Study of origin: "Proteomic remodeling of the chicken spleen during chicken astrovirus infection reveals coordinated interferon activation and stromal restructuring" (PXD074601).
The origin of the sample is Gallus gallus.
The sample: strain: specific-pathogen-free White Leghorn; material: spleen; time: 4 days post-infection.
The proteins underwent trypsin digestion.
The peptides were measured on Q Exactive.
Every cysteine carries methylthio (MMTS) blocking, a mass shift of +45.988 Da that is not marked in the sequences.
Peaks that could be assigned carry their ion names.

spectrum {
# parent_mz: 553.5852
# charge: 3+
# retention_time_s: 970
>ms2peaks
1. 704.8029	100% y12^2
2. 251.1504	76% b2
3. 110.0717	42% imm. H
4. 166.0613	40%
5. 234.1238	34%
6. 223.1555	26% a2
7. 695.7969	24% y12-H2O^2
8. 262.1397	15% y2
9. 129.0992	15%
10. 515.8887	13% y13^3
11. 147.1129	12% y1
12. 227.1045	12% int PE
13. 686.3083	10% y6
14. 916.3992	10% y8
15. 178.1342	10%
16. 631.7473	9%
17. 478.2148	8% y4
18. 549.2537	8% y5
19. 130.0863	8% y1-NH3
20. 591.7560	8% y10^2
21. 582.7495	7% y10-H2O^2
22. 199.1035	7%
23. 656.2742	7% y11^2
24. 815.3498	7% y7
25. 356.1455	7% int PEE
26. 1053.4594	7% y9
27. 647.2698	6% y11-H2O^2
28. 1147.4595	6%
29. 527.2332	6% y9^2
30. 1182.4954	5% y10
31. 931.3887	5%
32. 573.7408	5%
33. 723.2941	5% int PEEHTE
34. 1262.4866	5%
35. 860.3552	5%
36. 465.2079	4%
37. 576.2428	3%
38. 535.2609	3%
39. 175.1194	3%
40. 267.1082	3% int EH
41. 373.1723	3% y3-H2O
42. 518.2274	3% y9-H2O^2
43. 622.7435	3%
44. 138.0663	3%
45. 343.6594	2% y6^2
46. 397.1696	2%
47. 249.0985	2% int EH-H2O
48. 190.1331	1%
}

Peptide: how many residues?
Residue count: 14.

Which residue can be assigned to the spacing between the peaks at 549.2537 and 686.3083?
The residue mass of histidine (H) is 137.0589, which matches the gap of 137.0546.

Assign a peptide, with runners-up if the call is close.
LHPEEHTEHASEDK, near certain, 99%